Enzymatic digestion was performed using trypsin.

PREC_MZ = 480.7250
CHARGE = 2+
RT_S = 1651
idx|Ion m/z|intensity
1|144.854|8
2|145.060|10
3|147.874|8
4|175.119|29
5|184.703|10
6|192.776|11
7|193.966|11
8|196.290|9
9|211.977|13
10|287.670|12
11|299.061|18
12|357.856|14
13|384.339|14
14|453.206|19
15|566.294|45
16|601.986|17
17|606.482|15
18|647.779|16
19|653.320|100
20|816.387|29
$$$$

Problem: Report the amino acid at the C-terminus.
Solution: The residue is arginine (R).

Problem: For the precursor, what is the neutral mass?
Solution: Take the m/z, subtract 1.00728, multiply what remains by 2, and you get 959.435 Da.

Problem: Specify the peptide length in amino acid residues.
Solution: Number of residues: 8.

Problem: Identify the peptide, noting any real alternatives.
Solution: SGYSLYDR
Match confidence: 0.99

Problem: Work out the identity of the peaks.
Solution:
145.060 b2
175.119 y1
453.206 y3
566.294 y4
653.320 y5
816.387 y6

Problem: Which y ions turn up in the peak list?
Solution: y1, y3, y4, y5 and y6.

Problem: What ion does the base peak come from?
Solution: m/z 653.320: y5, the last 5 residues (SLYDR), charge 1+.

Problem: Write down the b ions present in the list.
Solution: b2.